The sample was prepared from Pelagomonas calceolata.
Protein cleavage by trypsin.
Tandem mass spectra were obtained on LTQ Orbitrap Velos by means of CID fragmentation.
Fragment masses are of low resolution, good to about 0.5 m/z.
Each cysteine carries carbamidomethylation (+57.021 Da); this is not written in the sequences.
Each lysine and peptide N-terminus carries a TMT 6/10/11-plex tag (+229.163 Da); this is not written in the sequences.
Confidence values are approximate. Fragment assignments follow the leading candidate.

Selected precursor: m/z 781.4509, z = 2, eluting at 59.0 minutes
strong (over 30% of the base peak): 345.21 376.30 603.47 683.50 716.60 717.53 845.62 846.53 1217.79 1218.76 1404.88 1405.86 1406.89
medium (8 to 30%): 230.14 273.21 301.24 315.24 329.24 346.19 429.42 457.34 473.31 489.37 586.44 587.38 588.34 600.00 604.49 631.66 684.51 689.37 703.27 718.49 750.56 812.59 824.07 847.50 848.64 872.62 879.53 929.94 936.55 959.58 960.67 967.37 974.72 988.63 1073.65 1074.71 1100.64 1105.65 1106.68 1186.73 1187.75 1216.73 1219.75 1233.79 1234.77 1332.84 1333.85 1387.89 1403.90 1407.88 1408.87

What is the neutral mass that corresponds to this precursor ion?
Take the m/z, subtract 1.00728, multiply what remains by 2, and you get 1560.887 Da.

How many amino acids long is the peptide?
Number of residues: 9.

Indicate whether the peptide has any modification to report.
Negative.

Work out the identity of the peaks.
a1 at 301.24; b1 at 329.24; y1 at 376.30; a2 at 429.42; b2 at 457.34; y2 at 489.37; y3-NH3 at 586.44; b3 at 588.34; y3 at 603.47; y3 13C at 604.49; y4 at 716.60; b4 at 717.53; b4 13C at 718.49; y5 at 845.62; b5 at 846.53; b5 13C at 847.50; b6 at 959.58; b6 13C at 960.67; y6 at 974.72; b7 at 1073.65; b7 13C at 1074.71; y7 at 1105.65; y7 13C at 1106.68; b8 at 1186.73; b8 13C at 1187.75; y8-NH3 at 1216.73; y8 at 1233.79; y8 13C at 1234.77

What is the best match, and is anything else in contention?
1) VQMEEINLK - firm, 99%

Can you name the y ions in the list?
y1, y2, y3, y4, y5, y6, y7 and y8.

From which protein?
50S ribosomal protein L3, chloroplastic (PECAL_3P16720, A0A8J2SH30), residues 350 to 358.

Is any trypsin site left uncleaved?
The peptide contains none.